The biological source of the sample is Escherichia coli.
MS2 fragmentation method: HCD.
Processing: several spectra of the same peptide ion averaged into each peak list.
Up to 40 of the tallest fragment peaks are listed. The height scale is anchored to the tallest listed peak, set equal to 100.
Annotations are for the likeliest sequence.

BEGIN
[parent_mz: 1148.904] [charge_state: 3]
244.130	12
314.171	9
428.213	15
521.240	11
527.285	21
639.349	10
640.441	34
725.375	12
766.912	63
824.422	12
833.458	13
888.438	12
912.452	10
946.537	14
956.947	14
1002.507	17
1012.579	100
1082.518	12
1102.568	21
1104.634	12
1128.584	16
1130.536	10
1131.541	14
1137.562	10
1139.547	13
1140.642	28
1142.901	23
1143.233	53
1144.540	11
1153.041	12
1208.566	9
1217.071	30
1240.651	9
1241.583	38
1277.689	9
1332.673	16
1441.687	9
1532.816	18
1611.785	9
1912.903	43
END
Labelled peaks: 1012.579 = y9 | 1140.642 = y10 +Q | 1277.689 = y11 +H | 639.349 = y11^2 | 1532.816 = y14 +GPT | 766.912 = y14^2 | 824.422 = y15^2 +D | 1002.507 = y19^2 | 1102.568 = y21^2 +SI | 725.375 = b6 | 888.438 = b7 +Y | 1241.583 = b10 +THD | 1441.687 = b12 +SI | 1611.785 = b14 +GL | 1912.903 = b17 +GED | 956.947 = b17^2 | 1153.041 = b21^2 | 1217.071 = b22^2 +Q | 1144.540 = b21-17^2 | 1208.566 = b22-17^2 | 1142.901 = precursor-18^3 | 1143.233 = precursor-17^3
Best candidate: Q(-17.03)RQVMVYTHDSIGLGEDGPTHQPVEQIASLR
Certainty: 0.90
Competing matches: none found
Chemical formula: C148H234N44O49S
Calculated mass: 3443.6892 Da
Explained intensity: 69%
Cleavages seen: 10 of 30
Order not fixed by the main ion series: Q1-V6, T8-D10, S11-I12, G13-L14, G15-E16, G18-T20, P23-R31